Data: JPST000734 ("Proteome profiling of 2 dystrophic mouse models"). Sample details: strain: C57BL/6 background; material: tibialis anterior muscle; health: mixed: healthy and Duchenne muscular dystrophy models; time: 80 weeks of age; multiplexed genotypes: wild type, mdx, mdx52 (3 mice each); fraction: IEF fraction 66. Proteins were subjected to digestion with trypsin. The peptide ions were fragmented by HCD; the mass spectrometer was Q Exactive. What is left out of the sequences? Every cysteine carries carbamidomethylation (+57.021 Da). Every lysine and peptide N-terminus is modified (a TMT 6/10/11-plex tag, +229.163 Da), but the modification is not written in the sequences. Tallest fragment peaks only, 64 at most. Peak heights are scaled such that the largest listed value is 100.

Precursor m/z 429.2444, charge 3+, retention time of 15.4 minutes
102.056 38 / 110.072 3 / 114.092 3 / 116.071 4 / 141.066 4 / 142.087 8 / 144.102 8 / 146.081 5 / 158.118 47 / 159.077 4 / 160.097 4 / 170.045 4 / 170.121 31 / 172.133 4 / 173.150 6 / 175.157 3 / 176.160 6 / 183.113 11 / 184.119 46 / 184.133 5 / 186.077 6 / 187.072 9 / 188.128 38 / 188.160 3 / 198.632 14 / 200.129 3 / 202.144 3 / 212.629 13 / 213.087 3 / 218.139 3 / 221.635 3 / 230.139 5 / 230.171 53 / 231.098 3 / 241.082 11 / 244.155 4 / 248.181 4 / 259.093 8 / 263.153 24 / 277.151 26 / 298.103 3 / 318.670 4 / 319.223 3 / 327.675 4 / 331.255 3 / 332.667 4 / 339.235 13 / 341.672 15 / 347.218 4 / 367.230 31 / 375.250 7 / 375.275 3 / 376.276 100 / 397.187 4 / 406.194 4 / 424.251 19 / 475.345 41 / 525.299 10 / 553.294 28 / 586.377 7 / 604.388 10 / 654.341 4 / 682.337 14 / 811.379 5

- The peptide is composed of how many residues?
  Number of residues: 7.

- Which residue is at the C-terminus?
  K = lysine.

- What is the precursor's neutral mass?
  Applying (m/z − 1.00728) × 3 yields 1284.711 Da.

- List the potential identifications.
  HGEEQ(deam)VK
Posterior probability: 0.99

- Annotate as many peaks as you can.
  {"immonium E": 102.056, "immonium H": 110.072, "internal-GE-28": 159.077, "b1^2": 184.119, "internal-GE": 187.072, "b2^2": 212.629, "cleaved tag": 230.171, "internal-EE-28": 231.098, "internal-EE-18": 241.082, "internal-EE": 259.093, "b3^2": 277.151, "b4-18^2": 332.667, "a1": 339.235, "b4^2": 341.672, "b1": 367.230, "y1": 376.276, "b5-18^2": 397.187, "b5^2": 406.194, "b2": 424.251, "y2": 475.345, "a3": 525.299, "b3": 553.294, "y3-18": 586.377, "y3": 604.388, "a4": 654.341, "b4": 682.337, "b5": 811.379}